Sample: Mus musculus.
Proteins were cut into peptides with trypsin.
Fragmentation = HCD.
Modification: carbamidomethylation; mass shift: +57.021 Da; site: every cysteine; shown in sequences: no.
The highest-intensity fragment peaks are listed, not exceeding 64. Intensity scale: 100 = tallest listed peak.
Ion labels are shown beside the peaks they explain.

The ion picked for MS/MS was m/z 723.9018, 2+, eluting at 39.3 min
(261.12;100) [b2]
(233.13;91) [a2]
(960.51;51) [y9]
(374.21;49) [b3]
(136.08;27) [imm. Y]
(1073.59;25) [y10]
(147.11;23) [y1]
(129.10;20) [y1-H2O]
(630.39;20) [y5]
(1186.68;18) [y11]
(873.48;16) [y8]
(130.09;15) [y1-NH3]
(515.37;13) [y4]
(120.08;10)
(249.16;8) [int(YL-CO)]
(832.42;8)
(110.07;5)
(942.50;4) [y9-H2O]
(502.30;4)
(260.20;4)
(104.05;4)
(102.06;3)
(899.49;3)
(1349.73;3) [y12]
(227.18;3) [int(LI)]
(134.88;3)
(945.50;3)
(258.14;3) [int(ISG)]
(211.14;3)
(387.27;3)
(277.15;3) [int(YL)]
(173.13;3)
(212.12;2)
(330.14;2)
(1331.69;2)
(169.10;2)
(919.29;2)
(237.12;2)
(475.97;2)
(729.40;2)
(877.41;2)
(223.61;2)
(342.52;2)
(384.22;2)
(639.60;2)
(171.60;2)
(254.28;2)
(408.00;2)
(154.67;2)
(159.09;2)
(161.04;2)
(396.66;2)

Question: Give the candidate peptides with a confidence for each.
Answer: PYLISGADDRLVK
P(correct): 99%

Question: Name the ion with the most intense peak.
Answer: It is b2 at m/z 261.12: the first 2 residues (PY), charge 1+.

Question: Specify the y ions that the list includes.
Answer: y1, y4, y5, y8, y9, y10, y11 and y12.